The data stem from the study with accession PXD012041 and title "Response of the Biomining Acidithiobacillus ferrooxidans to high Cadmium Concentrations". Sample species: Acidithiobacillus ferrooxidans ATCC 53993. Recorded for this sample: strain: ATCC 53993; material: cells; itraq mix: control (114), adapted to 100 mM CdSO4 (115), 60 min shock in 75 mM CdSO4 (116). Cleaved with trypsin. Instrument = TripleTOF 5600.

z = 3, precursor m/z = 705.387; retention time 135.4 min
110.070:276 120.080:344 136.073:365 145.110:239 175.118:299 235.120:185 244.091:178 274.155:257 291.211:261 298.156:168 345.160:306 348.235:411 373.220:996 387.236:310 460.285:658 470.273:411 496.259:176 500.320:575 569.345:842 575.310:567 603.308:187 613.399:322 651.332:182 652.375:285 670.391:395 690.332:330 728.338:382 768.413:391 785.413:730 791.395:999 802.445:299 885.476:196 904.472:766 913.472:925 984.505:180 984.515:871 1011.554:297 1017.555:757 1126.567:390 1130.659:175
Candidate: [iTRAQ4plex]-LDPVTDQAILLTDDATLR
ID confidence: 0.99
Not ruled out: n/a
Molecular formula: C89[13C]3H156N23[15N]O32
Intensity explained: 63%
Bond coverage: 14 of 17
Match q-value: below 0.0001
Protein: Response regulator (DN052_09230, A0A2W1K1N5)
Location: 214-231
Measured neutral mass: 2113.139 Da
Order taken from the database: L1-D2, A15-L17
Assignments:
110.070:276 [none] 120.080:344 [none] 136.073:365 [none] 145.110:239 [tag ion] 175.118:299 [y1] 235.120:185 [none] 244.091:178 [int DQ] 274.155:257 [none] 291.211:261 [none] 298.156:168 [none] 345.160:306 [none] 348.235:411 [none] 373.220:996 [b2] 387.236:310 [none] 460.285:658 [y4] 470.273:411 [b3] 496.259:176 [none] 500.320:575 [none] 569.345:842 [b4] 575.310:567 [y5] 603.308:187 [none] 613.399:322 [none] 651.332:182 [none] 652.375:285 [b5-H2O] 670.391:395 [b5] 690.332:330 [y6] 728.338:382 [none] 768.413:391 [none] 785.413:730 [b6] 791.395:999 [y7] 802.445:299 [none] 885.476:196 [a7] 904.472:766 [y8] 913.472:925 [b7] 984.505:180 [none] 984.515:871 [b8] 1011.554:297 [none] 1017.555:757 [y9] 1126.567:390 [none] 1130.659:175 [y10]